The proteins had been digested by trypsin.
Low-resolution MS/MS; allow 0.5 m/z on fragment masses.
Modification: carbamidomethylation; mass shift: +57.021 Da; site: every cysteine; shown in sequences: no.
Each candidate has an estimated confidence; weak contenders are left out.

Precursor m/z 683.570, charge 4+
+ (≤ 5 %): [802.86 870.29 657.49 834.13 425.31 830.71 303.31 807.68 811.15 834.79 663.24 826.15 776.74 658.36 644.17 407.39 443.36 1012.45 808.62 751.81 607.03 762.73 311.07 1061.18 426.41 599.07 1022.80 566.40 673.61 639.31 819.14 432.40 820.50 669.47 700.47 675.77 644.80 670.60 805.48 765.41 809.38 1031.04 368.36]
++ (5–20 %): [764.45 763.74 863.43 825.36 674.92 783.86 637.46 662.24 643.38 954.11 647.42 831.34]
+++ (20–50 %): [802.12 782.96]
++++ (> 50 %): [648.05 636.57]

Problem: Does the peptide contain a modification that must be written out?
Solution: No, nothing to report.

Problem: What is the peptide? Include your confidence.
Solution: SGPSGGPAVDPATHDYAAYDEIKEQR [99%]

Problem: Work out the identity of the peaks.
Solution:
y_2	303.31
y_14^2+	870.29
y_16^2+	954.11
y_16^3+	636.57
y_17^3+	674.92
y_20^3+	763.74
y_21^3+	782.96
y_22^3+	802.12
y_24^3+	863.43
b_10	825.36
b_6-18	425.31